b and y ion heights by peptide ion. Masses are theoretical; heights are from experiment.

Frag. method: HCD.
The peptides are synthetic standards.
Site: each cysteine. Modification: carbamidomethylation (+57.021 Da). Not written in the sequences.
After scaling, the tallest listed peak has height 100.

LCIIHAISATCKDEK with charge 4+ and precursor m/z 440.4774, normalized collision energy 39
- 147.113 (100) "y1"
- 227.107 (14) "y5 3+"
- 274.122 (64) "b2"
- 276.155 (38) "y2"
- 340.158 (11) "y5 2+"
- 387.206 (26) "b3"
- 391.182 (37) "y3"
- 420.540 (7) "y11 3+"
- 519.277 (27) "y4"
- 526.258 (7) "y9 2+"
- 630.306 (11) "y11 2+"
- 637.349 (19) "b5"
- 679.308 (30) "y5"
- 686.848 (7) "y12 2+"
- 708.386 (16) "b6"
- 780.356 (23) "y6"
- 851.393 (12) "y7"
- 938.425 (26) "y8"
- 1051.509 (11) "y9"
- 1122.546 (10) "y10"

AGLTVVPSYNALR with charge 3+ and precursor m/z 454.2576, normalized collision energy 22
- 129.066 (10) "b2"
- 175.119 (14) "y1"
- 242.150 (13) "b3"
- 288.203 (25) "y2"
- 318.677 (14) "y5 2+"
- 343.198 (11) "b4"
- 359.240 (44) "y3"
- 410.719 (100) "y7 2+"
- 442.266 (46) "b5"
- 460.253 (55) "y8 2+"
- 473.283 (94) "y4"
- 541.334 (23) "b6"
- 636.346 (26) "y5"
- 723.378 (22) "y6"
- 820.431 (37) "y7"

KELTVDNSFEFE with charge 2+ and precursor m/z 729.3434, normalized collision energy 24
- 148.060 (27) "y1"
- 258.145 (2) "b2"
- 295.129 (100) "y2"
- 371.229 (9) "b3"
- 424.171 (8) "y3"
- 444.227 (2) "b8 2+"
- 472.277 (7) "b4"
- 517.761 (2) "b9 2+"
- 571.240 (3) "y4"
- 571.345 (20) "b5"
- 582.283 (16) "b10 2+"
- 655.817 (8) "b11 2+"
- 658.272 (2) "y5"
- 686.372 (6) "b6"
- 772.315 (1) "y6"
- 800.415 (6) "b7"
- 986.410 (3) "y8"
- 1034.515 (17) "b9"
- 1087.458 (2) "y9"
- 1163.558 (76) "b10"
- 1310.626 (9) "b11"

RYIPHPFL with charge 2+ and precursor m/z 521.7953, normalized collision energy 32
- 132.102 (2) "y1"
- 279.170 (14) "y2"
- 334.187 (28) "b5 2+"
- 376.223 (34) "y3"
- 382.714 (6) "b6 2+"
- 433.256 (14) "b3"
- 456.248 (10) "b7 2+"
- 513.282 (2) "y4"
- 530.309 (10) "b4"
- 610.335 (2) "y5"
- 667.367 (100) "b5"

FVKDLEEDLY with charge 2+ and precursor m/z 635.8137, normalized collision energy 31
- 182.081 (100) "y1"
- 247.144 (16) "b2"
- 295.165 (21) "y2"
- 366.700 (3) "b6 2+"
- 375.239 (4) "b3"
- 431.221 (4) "b7 2+"
- 488.735 (20) "b8 2+"
- 490.266 (14) "b4"
- 603.350 (14) "b5"
- 732.393 (17) "b6"
- 861.435 (8) "b7"
- 976.462 (70) "b8"
- 1024.483 (9) "y8"
- 1089.546 (11) "b9"

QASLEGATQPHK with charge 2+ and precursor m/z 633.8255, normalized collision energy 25
- 147.113 (10) "y1"
- 200.103 (33) "b2"
- 287.135 (9) "b3"
- 381.224 (51) "y3"
- 400.219 (6) "b4"
- 434.220 (5) "y8 2+"
- 490.762 (3) "y9 2+"
- 529.262 (14) "b5"
- 534.278 (20) "y10 2+"
- 560.773 (10) "b11 2+"
- 569.796 (4) "y11 2+"
- 610.331 (23) "y5"
- 681.368 (6) "y6"
- 738.389 (100) "y7"
- 867.432 (56) "y8"
- 886.427 (5) "b9"
- 980.516 (20) "y9"
- 1067.548 (68) "y10"
- 1138.585 (5) "y11"

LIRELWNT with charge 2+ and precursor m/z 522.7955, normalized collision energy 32
- 120.066 (35) "y1"
- 227.175 (7) "b2"
- 234.108 (19) "y2"
- 383.277 (9) "b3"
- 406.245 (9) "b6 2+"
- 463.266 (16) "b7 2+"
- 512.319 (24) "b4"
- 625.403 (85) "b5"
- 811.482 (100) "b6"
- 818.416 (24) "y6"
- 925.525 (41) "b7"

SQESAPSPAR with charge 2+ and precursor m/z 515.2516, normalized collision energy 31
- 175.119 (3) "y1"
- 216.098 (55) "b2"
- 264.150 (4) "y5 2+"
- 343.209 (6) "y3"
- 345.140 (15) "b3"
- 430.241 (4) "y4"
- 432.173 (3) "b4"
- 503.210 (3) "b5"
- 527.294 (100) "y5"
- 598.331 (20) "y6"
- 685.363 (50) "y7"
- 814.405 (70) "y8"

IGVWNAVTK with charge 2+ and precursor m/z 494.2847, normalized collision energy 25
- 147.113 (5) "y1"
- 171.113 (29) "b2"
- 248.160 (10) "y2"
- 270.181 (16) "b3"
- 347.229 (5) "y3"
- 359.698 (4) "y6 2+"
- 409.232 (35) "y7 2+"
- 418.266 (6) "y4"
- 437.743 (1) "y8 2+"
- 456.261 (4) "b4"
- 532.309 (27) "y5"
- 570.303 (2) "b5"
- 641.341 (1) "b6"
- 718.388 (100) "y6"
- 740.409 (2) "b7"
- 817.457 (30) "y7"
- 874.478 (98) "y8"